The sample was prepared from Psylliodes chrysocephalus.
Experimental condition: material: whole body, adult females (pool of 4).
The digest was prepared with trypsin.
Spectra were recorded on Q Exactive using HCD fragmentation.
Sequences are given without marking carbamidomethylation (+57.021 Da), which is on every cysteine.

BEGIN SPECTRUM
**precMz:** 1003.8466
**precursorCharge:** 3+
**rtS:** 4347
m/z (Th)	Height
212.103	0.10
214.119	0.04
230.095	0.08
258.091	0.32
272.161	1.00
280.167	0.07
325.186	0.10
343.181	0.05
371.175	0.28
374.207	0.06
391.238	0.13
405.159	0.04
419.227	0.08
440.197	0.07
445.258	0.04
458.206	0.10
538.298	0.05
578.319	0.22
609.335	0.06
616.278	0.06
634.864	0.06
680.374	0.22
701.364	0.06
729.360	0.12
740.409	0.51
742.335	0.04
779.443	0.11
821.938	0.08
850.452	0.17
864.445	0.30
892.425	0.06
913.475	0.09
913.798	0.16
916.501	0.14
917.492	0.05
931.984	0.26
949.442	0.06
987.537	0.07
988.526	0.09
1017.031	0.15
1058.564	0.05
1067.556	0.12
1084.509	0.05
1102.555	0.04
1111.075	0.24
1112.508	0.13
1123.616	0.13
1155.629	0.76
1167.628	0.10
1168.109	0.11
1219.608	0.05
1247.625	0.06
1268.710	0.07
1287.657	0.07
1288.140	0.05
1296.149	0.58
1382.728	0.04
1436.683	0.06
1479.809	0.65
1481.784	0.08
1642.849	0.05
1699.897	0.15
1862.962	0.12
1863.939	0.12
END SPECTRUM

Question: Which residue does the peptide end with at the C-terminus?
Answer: R (arginine).

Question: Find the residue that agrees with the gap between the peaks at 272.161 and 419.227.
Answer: The difference is 147.066, which corresponds to phenylalanine (F), residue mass 147.068.

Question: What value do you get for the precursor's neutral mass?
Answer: Neutral mass = 3 × (m/z − 1.00728) = 3008.518 Da.

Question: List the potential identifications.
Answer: SIAFPCISTGIYGYPNLPAAHVAAYTVR
How sure: secure

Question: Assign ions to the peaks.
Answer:
* 272.161 = b3
* 1155.629 = y11
* 1479.809 = y14
* 1296.149 = y24++
* 740.409 = y14++
* 258.091 = internal-PC
* 371.175 = internal-PCI
* 931.984 = y17++
* 1111.075 = y21++
* 680.374 = y6
* 578.319 = y11++
* 850.452 = y16++
* 1017.031 = y19++
* 1699.897 = y16
* 916.501 = y8
* 1862.962 = y17
* 1067.556 = y20++
* 779.443 = y7
* 1167.628 = y22++
* 212.103 = internal-PN
* 458.206 = internal-PCIS
* 325.186 = internal-PNL
* 988.526 = y18++
* 821.938 = y15++
* 230.095 = internal-PC-CO
* 419.227 = b4
* 1287.657 = y24-NH3++
* 987.537 = y9
* 1268.710 = y12
* 609.335 = y5
* 616.278 = internal-PCISTG
* 1247.625 = y23++
* 634.864 = y12++
* 538.298 = y4
* 1058.564 = y10
* 405.159 = internal-FPC
* 1102.555 = y21-NH3++

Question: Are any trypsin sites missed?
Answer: No site was missed.

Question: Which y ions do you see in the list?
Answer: y4, y5, y6, y7, y8, y9, y10, y11, y12, y14, y15, y16, y17, y18, y19, y20, y21, y22, y23 and y24.